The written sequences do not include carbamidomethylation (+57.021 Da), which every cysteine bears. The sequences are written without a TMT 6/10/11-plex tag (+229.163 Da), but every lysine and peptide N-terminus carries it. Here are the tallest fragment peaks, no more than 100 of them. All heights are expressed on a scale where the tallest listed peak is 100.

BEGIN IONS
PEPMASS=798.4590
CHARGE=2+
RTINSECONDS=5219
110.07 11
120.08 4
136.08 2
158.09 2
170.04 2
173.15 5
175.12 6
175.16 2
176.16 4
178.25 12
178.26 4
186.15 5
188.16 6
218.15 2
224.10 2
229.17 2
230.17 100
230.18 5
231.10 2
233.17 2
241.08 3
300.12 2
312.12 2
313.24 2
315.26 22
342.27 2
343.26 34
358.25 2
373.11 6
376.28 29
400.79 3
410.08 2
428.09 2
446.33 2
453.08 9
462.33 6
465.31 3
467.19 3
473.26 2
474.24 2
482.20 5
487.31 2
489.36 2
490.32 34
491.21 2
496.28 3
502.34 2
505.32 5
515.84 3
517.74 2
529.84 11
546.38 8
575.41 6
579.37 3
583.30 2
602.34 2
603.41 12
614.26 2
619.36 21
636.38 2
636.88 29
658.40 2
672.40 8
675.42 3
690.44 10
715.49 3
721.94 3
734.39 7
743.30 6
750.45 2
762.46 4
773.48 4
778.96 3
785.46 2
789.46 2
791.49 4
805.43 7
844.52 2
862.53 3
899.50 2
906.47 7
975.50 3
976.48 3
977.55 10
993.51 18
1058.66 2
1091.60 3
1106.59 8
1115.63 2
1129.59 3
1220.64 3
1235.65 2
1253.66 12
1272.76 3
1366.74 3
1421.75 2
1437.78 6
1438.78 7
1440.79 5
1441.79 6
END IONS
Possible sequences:
1) IFISTADNEK [99%]
Chemical formula: C66[13C]8H120N14[15N]2O22 | Mass error: +3.9 ppm | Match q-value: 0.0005 | Organism: Desulfitobacterium hafniense | Measured neutral mass: 1594.903 Da | Termini: one end was not made by the enzyme | Stretches of unproven order: none
What each peak is: 376.28 [y1], 505.32 [y2], 619.36 [y3], 734.39 [y4], 805.43 [y5], 906.47 [y6], 993.51 [y7], 1106.59 [y8], 1253.66 [y9], 343.26 [b1], 490.32 [b2], 603.41 [b3], 690.44 [b4], 791.49 [b5], 862.53 [b6], 977.55 [b7], 1091.60 [b8], 1220.64 [b9], 487.31 [y2-H2O], 602.34 [y3-NH3], 975.50 [y7-H2O], 976.48 [y7-NH3], 1235.65 [y9-H2O], 773.48 [b5-H2O], 844.52 [b6-H2O], 315.26 [a1], 462.33 [a2], 575.41 [a3], 789.46 [precursor-H2O++], 120.08 [Imm-F], 230.17 [whole tag]

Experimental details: The sample derives from Desulfitobacterium hafniense DCB-2. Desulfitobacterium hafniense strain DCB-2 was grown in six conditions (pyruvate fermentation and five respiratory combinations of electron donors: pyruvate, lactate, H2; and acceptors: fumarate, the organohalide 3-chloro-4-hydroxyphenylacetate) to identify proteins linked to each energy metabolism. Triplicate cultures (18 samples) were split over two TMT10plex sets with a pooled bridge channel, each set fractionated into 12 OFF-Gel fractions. Sample conditions: strain: DCB-2; material: cells; extract: OFF-Gel peptide fraction; fraction: 01. The proteins underwent trypsin digestion. Data were collected with HCD fragmentation on Orbitrap Fusion Lumos.